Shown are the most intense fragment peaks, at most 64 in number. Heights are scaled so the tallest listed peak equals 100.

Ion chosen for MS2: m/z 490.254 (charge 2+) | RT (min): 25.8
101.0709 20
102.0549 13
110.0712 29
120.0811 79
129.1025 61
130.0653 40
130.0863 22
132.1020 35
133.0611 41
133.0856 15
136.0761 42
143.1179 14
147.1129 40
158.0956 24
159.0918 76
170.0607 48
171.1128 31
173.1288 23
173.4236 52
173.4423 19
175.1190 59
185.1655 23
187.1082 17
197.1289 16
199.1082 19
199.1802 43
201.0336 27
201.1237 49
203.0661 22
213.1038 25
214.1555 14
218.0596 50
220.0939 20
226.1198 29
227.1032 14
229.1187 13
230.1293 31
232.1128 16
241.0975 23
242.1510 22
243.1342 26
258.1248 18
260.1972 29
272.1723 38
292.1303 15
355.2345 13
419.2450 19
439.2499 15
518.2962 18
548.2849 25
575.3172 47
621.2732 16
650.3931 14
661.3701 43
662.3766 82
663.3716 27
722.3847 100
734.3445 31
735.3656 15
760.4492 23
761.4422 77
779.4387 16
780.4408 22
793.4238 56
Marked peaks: y1 +R 175.1190, y4 +TLE 518.2962, y5 +G 575.3172, y6 +F 722.3847, y7 +A 793.4238, b2 +WA 258.1248, a2 230.1293, immonium E 102.0549, immonium F 120.0811, immonium W 159.0918
Suggested sequence: WAFGTLER
Confidence in the match: 99%
Other contenders: none
PTMs: none
Intensity explained: 24%
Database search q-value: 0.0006
Residues the ladder does not order: T5-E7

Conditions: Material from Arabidopsis thaliana was analysed. Conditions of this sample: strain: T87 cell line; material: cultured cells; genotype: stably expressing 3xFLAG-10xHis-NRPE1 and GFP; extract: anti-FLAG affinity purified Pol V complex; medium: JPL3 medium. Digestion was done with trypsin. Recorded with HCD fragmentation (instrument: Q Exactive).